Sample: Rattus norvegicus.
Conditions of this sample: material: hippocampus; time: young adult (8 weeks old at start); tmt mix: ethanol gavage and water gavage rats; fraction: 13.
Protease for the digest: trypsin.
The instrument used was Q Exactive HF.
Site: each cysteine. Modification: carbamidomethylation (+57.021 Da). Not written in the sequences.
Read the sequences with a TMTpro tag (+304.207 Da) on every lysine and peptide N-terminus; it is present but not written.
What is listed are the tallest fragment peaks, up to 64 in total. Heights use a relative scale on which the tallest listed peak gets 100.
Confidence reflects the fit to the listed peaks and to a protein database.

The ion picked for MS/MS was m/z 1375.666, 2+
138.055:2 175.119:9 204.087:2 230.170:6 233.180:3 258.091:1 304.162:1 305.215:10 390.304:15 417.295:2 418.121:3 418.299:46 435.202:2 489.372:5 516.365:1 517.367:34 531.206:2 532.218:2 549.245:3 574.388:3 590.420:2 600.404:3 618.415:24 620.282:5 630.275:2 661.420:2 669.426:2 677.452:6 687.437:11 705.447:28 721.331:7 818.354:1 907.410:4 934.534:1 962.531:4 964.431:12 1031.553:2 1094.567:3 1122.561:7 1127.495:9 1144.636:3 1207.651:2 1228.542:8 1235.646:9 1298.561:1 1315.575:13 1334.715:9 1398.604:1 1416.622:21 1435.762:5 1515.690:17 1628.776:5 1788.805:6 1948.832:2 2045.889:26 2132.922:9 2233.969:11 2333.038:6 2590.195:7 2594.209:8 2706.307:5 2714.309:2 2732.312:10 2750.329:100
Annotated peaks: 175.12 y1, 258.09 internal PC, 304.16 y2, 305.22 intact tag, 390.30 a1, 418.12 internal PCC, 418.30 b1, 435.20 y3, 489.37 a2, 517.37 b2, 531.21 internal PCCI, 532.22 y4-NH3, 549.25 y4, 590.42 a3, 600.40 b3-H2O, 618.42 b3, 620.28 y5, 630.28 internal PCCIV, 677.45 a4, 687.44 b4-H2O, 705.45 b4, 721.33 y6, 907.41 y7, 934.53 a6, 962.53 b6, 964.43 y8, 1094.57 a7, 1122.56 b7, 1127.50 y9, 1207.65 a8, 1228.54 y10, 1235.65 b8, 1315.58 y11, 1334.72 b9, 1398.60 y12-H2O, 1416.62 y12, 1435.76 b10, 1515.69 y13, 1628.78 y14, 1788.81 y15, 1948.83 y16, 2045.89 y17, 2132.92 y18, 2233.97 y19, 2333.04 y20, 2750.33 parent
Proposed sequence: LVTSPCCIVTSTYGWTANMER
Estimated probability: 99%
Also possible: n/a
Chemical formula: C112[13C]7H189N29[15N]2O37S3; Monoisotopic mass: 2749.3198 Da; Share of listed intensity explained: 89%; Bonds covered: 20 of 20; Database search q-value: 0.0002; Stretches of unproven order: none